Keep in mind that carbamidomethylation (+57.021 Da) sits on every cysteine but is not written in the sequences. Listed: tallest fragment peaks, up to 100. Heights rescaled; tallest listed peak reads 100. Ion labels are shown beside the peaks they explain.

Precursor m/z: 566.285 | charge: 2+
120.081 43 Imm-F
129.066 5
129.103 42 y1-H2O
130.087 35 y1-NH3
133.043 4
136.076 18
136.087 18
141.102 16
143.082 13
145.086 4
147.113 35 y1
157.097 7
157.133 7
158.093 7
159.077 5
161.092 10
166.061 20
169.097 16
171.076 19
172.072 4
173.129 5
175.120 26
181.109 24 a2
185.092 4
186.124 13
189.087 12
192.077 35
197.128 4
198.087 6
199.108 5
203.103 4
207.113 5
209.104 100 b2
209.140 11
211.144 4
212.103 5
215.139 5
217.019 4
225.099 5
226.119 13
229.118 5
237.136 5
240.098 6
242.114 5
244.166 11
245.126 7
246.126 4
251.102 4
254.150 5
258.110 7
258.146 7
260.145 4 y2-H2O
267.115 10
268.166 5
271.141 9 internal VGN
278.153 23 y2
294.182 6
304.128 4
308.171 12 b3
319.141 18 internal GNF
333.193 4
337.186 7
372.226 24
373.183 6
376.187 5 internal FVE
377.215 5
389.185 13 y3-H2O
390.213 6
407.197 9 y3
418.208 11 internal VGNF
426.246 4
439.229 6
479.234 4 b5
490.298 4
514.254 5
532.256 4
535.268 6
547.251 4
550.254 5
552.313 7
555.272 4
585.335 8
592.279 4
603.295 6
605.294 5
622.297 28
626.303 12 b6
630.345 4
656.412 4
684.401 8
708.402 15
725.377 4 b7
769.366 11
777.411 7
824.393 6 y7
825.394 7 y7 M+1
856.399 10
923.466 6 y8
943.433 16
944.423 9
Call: AHVGNFVEMK (99%)
Modified residues: none | Molecular formula: C50H78N14O14S | Backbone bonds with an ion: 7 of 9 | Precursor neutral mass: 1130.555 Da

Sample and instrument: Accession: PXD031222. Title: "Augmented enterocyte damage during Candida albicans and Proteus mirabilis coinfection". Organisms in this study: Candida albicans and Proteus mirabilis HI4320. Experimental condition: strain: HI4320; medium: KBM cell culture medium; treatment: none (unconditioned medium); time: 5 h. Digestion was done with trypsin. The peptides were measured on Q Exactive HF.